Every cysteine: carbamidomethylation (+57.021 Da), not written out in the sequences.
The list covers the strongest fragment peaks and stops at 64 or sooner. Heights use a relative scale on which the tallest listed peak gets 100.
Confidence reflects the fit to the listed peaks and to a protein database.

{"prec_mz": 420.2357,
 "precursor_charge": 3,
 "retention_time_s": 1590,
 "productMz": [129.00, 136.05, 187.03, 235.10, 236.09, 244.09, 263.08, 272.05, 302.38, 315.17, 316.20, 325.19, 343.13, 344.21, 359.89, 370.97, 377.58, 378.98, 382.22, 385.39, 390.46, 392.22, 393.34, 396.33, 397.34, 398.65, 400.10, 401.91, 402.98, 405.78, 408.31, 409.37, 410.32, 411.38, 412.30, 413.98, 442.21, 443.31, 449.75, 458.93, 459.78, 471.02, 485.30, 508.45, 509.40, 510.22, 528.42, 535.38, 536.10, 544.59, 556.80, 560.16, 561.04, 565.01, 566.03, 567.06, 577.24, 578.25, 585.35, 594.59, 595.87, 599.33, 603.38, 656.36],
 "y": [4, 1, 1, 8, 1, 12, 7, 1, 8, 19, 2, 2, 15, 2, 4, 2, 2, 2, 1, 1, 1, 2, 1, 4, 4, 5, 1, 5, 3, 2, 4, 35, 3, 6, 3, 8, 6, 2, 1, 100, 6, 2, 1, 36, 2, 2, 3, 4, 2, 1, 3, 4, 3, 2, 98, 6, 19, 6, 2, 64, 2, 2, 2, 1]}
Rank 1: AGDVVVDGSVRGK (confident, 99%)
Chemical formula: C52H91N17O19 | Mass error: +13.9 ppm | Matched intensity: 69% | Cleavages seen: 7 of 12 | Observed mass: 1257.685 Da
Matched peaks:
244.09	b3
302.38	y6++
315.17	a4
343.13	b4
359.89	y7++
409.37	y8++
458.93	y9++
508.45	y10++
566.03	y11++
594.59	y12++

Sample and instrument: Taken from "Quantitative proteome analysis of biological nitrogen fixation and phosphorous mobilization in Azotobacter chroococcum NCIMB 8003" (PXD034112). The sample: organism: Azotobacter chroococcum; strain: NCIMB 8003; material: cells. Digest: trypsin. Spectra were recorded on Orbitrap Fusion using CID fragmentation. Fragment tolerance: 0.5 m/z.